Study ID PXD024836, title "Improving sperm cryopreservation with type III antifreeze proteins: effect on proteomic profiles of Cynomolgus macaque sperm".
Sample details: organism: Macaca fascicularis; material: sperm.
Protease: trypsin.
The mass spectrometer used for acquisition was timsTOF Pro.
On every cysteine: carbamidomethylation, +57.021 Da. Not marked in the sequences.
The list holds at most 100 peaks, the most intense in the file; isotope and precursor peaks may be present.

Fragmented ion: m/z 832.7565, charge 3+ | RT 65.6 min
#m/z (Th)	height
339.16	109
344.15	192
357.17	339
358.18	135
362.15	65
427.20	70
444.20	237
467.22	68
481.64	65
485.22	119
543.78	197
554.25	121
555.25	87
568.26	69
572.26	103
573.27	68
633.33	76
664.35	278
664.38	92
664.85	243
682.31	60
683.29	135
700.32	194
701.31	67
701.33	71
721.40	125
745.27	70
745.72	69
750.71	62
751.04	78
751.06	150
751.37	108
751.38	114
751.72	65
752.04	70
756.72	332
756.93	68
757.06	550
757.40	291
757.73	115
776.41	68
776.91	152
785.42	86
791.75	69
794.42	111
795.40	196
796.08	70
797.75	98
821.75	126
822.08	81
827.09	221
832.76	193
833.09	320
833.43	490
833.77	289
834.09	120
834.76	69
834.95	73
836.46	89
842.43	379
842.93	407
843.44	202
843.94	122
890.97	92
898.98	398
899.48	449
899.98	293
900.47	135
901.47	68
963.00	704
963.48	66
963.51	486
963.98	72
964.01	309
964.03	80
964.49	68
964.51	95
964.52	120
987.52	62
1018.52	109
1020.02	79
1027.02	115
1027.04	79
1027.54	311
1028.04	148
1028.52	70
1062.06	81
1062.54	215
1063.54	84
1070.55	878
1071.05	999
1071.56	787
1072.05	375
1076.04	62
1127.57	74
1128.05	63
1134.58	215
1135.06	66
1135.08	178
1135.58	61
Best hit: DLQSQQLDQILQNHTEIVFAR (confidence 90%)
Elemental formula: C108H174N32O36
Backbone bonds with an ion: 9 of 20
Precursor neutral mass: 2495.248 Da
Peak identities: 543.78 -> y9^2, 664.35 -> y11^2, 842.43 -> y14^2, 898.98 -> y15^2, 963.00 -> y16^2, 1027.04 -> y17^2, 1070.55 -> y18^2, 1134.58 -> y19^2, 756.72 -> y19^3, 794.42 -> y20^3, 357.17 -> b3, 444.20 -> b4, 572.26 -> b5, 700.32 -> b6, 776.41 -> y13-NH3^2, 1018.52 -> y17-NH3^2, 339.16 -> b3-H2O, 554.25 -> b5-H2O, 682.31 -> b6-H2O, 683.29 -> b6-NH3, 795.40 -> b7-H2O, 827.09 -> p-NH3^3, 832.76 -> p^3, 344.15 -> QSQ internal, 358.18 -> b3 13C, 555.25 -> b5-H2O 13C, 664.85 -> y11^2 13C, 701.33 -> b6 13C, 757.06 -> y19^3 13C, 757.40 -> y19^3 13C2, 757.73 -> y19^3 13C3, 833.09 -> p^3 13C, 833.43 -> p^3 13C2, 833.77 -> p^3 13C3, 842.93 -> y14^2 13C, 843.44 -> y14^2 13C2, 843.94 -> y14^2 13C3, 899.48 -> y15^2 13C, 899.98 -> y15^2 13C2, 963.51 -> y16^2 13C, 964.01 -> y16^2 13C2, 964.51 -> y16^2 13C3, 1071.05 -> y18^2 13C, 1071.56 -> y18^2 13C2, 1072.05 -> y18^2 13C3, 1135.08 -> y19^2 13C, 1135.58 -> y19^2 13C2